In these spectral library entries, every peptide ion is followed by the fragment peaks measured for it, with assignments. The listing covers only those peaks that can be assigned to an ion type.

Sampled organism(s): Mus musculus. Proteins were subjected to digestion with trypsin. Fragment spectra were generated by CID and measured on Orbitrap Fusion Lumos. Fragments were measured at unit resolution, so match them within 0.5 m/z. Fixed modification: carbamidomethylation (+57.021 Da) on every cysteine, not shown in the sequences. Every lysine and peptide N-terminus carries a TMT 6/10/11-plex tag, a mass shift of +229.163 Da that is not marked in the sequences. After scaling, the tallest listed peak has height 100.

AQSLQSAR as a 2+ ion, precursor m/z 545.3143
peak 175.16 24 = y1
peak 273.18 17 = a1
peak 301.21 38 = b1
peak 316.23 16 = y3-NH3
peak 429.31 25 = b2
peak 461.27 10 = y4
peak 498.30 11 = b3-H2O
peak 516.26 42 = b3
peak 536.50 100 = prec-H2O^2+
peak 574.28 10 = y5
peak 601.32 9 = a4
peak 629.36 59 = b4
peak 661.33 35 = y6
peak 757.42 75 = b5
peak 789.40 65 = y7
peak 790.38 9 = y7 13C
peak 826.38 13 = b6-H2O
peak 844.43 38 = b6
peak 897.45 22 = b7-H2O
peak 915.46 46 = b7
peak 916.47 10 = b7 13C
ID confidence: high

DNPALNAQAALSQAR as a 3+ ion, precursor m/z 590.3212
peak 374.21 17 = y3
peak 461.27 35 = y4
peak 463.24 29 = b7^2+
peak 515.26 9 = y10^2+
peak 527.52 20 = b8^2+
peak 562.60 100 = b9^2+
peak 574.22 30 = y5
peak 575.15 11 = y5 13C
peak 598.41 39 = b10^2+
peak 627.30 18 = b4
peak 645.38 26 = y6
peak 655.06 45 = b11^2+
peak 698.59 33 = b12^2+
peak 716.38 17 = y7
peak 740.39 15 = b5
peak 798.08 22 = b14^2+
peak 844.39 10 = y8
ID confidence: high

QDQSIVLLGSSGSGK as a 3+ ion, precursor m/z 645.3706
peak 376.28 35 = y1
peak 433.23 71 = y2
peak 434.18 11 = y2 13C
peak 507.36 68 = b7^2+
peak 520.32 32 = y3
peak 559.28 19 = y4-H2O
peak 563.98 77 = b8^2+
peak 577.31 58 = y4
peak 578.26 16 = y4 13C
peak 592.54 79 = b9^2+
peak 624.20 52 = y11^2+
peak 635.82 25 = b10^2+
peak 664.25 13 = y5
peak 670.47 62 = b11-H2O^2+
peak 679.39 12 = b11^2+
peak 699.06 57 = b12-H2O^2+
peak 751.51 100 = b13^2+ or y6
peak 771.09 26 = b14-H2O^2+
peak 790.38 17 = y7-H2O
peak 808.37 21 = y7
peak 900.45 19 = b6
peak 1013.53 12 = b7
ID confidence: high

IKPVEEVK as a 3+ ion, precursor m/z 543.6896
peak 315.21 15 = a1
peak 343.21 32 = b1
peak 350.82 88 = b2^2+
peak 376.24 47 = y1
peak 448.65 35 = b4^2+
peak 465.37 11 = y6^2+
peak 475.33 38 = y2
peak 476.34 11 = y2 13C
peak 513.51 80 = b5^2+
peak 537.72 25 = prec-H2O^3+
peak 577.93 83 = b6^2+
peak 604.40 37 = y3
peak 627.24 21 = b7^2+
peak 644.00 100 = y7^2+
peak 700.45 51 = b2
peak 733.36 34 = y4
peak 929.50 66 = y6
peak 930.48 33 = y6 13C
ID confidence: high